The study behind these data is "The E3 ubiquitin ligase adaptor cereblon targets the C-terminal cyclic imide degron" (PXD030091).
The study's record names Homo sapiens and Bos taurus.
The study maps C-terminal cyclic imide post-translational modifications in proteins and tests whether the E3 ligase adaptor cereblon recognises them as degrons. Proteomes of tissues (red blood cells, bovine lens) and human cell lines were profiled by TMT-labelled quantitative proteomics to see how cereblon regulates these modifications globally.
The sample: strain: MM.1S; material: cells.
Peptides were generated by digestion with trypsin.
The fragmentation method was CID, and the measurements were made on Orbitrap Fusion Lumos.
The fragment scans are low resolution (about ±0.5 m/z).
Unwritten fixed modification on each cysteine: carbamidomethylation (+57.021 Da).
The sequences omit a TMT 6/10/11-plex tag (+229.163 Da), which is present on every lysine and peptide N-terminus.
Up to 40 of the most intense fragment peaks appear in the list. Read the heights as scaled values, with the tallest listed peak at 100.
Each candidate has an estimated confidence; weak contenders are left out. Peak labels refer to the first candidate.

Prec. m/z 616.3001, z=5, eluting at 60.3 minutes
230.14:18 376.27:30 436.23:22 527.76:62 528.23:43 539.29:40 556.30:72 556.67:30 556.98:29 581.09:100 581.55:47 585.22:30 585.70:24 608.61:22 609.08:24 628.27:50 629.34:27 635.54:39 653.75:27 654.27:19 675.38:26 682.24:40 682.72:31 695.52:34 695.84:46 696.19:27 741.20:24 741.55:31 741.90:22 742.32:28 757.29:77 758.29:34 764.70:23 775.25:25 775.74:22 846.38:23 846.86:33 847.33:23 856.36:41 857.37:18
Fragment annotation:
m/z 539.29: y2
m/z 654.27: y3
m/z 527.76: y6²⁺
m/z 585.22: y7²⁺
m/z 653.75: y8²⁺
m/z 682.24: y9²⁺
m/z 775.25: y10²⁺
m/z 695.84: y14³⁺
m/z 741.55: y15³⁺
m/z 628.27: b4
m/z 757.29: b5
m/z 856.36: b6
m/z 764.70: b11²⁺
m/z 675.38: b15³⁺
m/z 376.27: y1 or y4²⁺
m/z 629.34: b4+i
m/z 758.29: b5+i
m/z 857.37: b6+i
Putative IDs:
1. IAVDEVHCCSQWGHDFRPDYK (prob. 0.99)
Calculated mass: 3076.4689 Da
Explained intensity: 47%
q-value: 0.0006
Precursor neutral mass: 3076.464 Da
Residues whose order the peaks leave open: I1-D4, C8-Q11, F16-P18, Y20-K21